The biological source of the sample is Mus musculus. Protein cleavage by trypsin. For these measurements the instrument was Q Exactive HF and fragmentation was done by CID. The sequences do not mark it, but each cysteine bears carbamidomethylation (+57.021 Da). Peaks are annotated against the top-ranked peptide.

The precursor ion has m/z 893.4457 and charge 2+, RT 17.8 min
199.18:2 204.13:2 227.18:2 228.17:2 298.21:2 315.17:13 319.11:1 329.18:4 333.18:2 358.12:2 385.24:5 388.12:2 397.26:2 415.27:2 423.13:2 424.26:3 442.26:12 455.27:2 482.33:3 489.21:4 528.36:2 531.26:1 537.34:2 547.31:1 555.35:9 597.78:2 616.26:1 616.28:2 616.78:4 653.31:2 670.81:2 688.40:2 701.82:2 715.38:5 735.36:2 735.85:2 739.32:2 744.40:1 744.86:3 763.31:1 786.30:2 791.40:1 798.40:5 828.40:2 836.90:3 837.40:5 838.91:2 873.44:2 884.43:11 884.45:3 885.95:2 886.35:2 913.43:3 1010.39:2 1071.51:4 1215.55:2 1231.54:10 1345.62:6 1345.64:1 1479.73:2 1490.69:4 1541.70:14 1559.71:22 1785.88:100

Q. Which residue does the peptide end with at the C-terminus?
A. Lysine (K).

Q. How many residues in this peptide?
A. 17 amino acid residues.

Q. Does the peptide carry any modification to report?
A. Nope.

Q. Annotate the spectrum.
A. {"y2 +GK": 204.13, "y3 +E": 333.18, "y5 +TL": 547.31, "y7 +NH": 798.40, "y8 +D": 913.43, "y10 +GT": 1071.51, "y11 +C": 1231.54, "y11(2+)": 616.28, "y15": 1559.71, "y16(2+) +I": 836.90, "b2 +II": 227.18, "b3 +A": 298.21, "b4 +S": 385.24, "b5 +G": 442.26, "b6 +I": 555.35, "b7 +C": 715.38, "b9 +GT": 873.44, "b13(2+)": 670.81, "y3-H2O": 315.17, "y14-H2O(2+)": 735.85, "y15-H2O": 1541.70, "y16-NH3(2+)": 828.40, "b5-H2O": 424.26, "b6-H2O": 537.34, "a2": 199.18, "prec-H2O(2+)": 884.43, "prec": 1785.88, "int(CGT)": 319.11, "int(IASG)": 329.18, "y16(2+) 13C": 837.40}

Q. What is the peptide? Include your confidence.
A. IIASGICGTDNHTLEGK - confident, 99%

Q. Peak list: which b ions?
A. b2, b3, b4, b5, b6, b7, b9 and b13.

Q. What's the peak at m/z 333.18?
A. Ion y3 is the peak at m/z 333.18: the last 3 residues (EGK), charge 1+.

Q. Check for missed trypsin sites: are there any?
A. Count: 0.